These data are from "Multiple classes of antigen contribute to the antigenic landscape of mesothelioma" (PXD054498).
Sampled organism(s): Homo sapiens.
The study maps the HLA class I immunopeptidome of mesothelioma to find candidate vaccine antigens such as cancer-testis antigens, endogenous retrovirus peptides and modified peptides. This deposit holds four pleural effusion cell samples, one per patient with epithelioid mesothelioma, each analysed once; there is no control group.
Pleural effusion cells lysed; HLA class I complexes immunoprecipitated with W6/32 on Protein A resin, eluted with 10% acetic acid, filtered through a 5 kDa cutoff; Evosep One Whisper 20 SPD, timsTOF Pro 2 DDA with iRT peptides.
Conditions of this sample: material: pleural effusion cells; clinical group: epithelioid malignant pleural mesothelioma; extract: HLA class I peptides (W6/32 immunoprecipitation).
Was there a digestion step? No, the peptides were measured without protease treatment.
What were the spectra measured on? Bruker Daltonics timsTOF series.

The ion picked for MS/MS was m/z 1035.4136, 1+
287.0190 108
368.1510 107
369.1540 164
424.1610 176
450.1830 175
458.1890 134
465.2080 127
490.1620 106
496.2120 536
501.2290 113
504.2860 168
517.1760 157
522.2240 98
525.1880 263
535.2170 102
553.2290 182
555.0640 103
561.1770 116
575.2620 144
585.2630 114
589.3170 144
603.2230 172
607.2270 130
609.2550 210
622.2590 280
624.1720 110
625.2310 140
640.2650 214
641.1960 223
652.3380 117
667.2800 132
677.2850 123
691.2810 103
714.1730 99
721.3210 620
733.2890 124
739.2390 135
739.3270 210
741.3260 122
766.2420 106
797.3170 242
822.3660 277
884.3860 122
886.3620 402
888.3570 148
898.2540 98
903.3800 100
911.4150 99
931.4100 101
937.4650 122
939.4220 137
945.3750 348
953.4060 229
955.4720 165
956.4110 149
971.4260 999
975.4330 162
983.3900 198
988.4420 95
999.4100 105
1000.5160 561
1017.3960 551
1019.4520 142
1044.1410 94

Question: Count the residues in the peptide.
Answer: It has 9 residues.

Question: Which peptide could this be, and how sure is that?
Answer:
#1 THEQGSVM[Oxidation]M, probability 99%

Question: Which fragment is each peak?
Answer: {"b(3)": 368.15, "b(4)": 496.21, "b(5)-H2O": 535.22, "b(5)": 553.23, "b(6)-H2O": 622.26, "b(6)": 640.27, "b(7)-H2O": 721.32, "b(7)": 739.33, "y(7)": 797.32, "b(8)-CH4SO": 822.37, "b(8)": 886.36, "p-CH4SO": 971.43, "p-H2O": 1017.40}